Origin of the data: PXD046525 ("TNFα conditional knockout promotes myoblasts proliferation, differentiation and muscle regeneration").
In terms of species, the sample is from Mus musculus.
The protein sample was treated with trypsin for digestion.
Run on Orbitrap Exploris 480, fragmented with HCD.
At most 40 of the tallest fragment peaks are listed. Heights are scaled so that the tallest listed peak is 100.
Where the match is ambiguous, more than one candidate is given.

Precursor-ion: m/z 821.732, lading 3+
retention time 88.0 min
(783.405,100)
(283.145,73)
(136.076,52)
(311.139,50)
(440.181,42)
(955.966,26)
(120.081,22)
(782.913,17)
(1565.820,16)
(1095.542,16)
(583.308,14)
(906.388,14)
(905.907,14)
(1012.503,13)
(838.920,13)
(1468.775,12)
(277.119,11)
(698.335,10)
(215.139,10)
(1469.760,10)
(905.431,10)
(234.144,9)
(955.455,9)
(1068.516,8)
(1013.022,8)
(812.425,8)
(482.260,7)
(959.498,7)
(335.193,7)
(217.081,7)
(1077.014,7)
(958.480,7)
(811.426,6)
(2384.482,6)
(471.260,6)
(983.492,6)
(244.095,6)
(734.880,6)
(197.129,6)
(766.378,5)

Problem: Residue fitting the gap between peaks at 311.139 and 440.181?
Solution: The spacing comes out at 129.042. That corresponds to glutamate (E), residue mass 129.043.

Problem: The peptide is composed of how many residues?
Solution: Its length is 20 residues.

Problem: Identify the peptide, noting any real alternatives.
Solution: YFEITDEPPYIHFLN[+0.9840]TFTSK, 0.99

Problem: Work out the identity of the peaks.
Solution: 120.081 (immonium F), 136.076 (immonium Y), 197.129 (int IT-H2O), 215.139 (int IT), 217.081 (int TD), 234.144 (y2), 277.119 (int FE), 283.145 (a2), 311.139 (b2), 335.193 (y3), 440.181 (b3), 471.260 (int PPYI), 482.260 (y4), 583.308 (y5), 698.335 (y6), 734.880 (y12²⁺), 783.405 (y13²⁺), 811.426 (y7), 838.920 (y14-H2O²⁺), 905.431 (y15²⁺), 955.966 (y16²⁺), 958.480 (y8), 1012.503 (y17²⁺), 1068.516 (y18-NH3²⁺), 1077.014 (y18²⁺), 1095.542 (y9), 1468.775 (y12), 1565.820 (y13)

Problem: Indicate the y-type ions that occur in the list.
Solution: y2, y3, y4, y5, y6, y7, y8, y9, y12, y13, y15, y16, y17 and y18.